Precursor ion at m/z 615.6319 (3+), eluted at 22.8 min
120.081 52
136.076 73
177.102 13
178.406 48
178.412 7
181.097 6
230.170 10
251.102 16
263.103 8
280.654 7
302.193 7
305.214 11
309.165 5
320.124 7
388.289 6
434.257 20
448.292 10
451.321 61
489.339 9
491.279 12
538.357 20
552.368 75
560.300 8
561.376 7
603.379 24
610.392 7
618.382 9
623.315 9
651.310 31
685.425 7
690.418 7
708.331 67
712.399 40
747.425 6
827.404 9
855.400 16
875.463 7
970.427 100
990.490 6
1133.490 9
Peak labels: 451.321 = y1 +K[+304.2071], 552.368 = y2 +T, 712.399 = y3 +C[+57.0215], 875.463 = y4 +Y, 990.490 = y5 +D, 434.257 = b1 +[+304.2071]-E, 491.279 = b2 +G, 651.310 = b3 +C[+57.0215], 708.331 = b4 +G, 855.400 = b5 +F, 970.427 = b6 +D, 1133.490 = b7 +Y, 623.315 = a3, 827.404 = a5, 263.103 = int FD, 320.124 = int GFD, 120.081 = imm. F, 136.076 = imm. Y, 305.214 = intact tag
Call: [+304.2071]-EGC[+57.0215]GFDYC[+57.0215]TK[+304.2071], probability 99%
Modified residues: a TMTpro tag on the N-terminus, carbamidomethylation on C3, carbamidomethylation on C8 and a TMTpro tag on K10; Molecular formula: C67[13C]14H123N15[15N]4O25S2; Calculated mass: 1843.8730 Da; Precursor mass error: +0.5 ppm; Share of listed intensity explained: 72%; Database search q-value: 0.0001; From protein: F-box only protein 5 (FBXO5, Q9UKT4); Residues: 399-408; Organism: Homo sapiens; Precursor neutral mass: 1843.874 Da; Order not shown by the fragments: none

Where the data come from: Species of origin: Homo sapiens. Digestion was done with trypsin. Tandem mass spectra were obtained on Orbitrap Fusion Lumos by means of HCD fragmentation.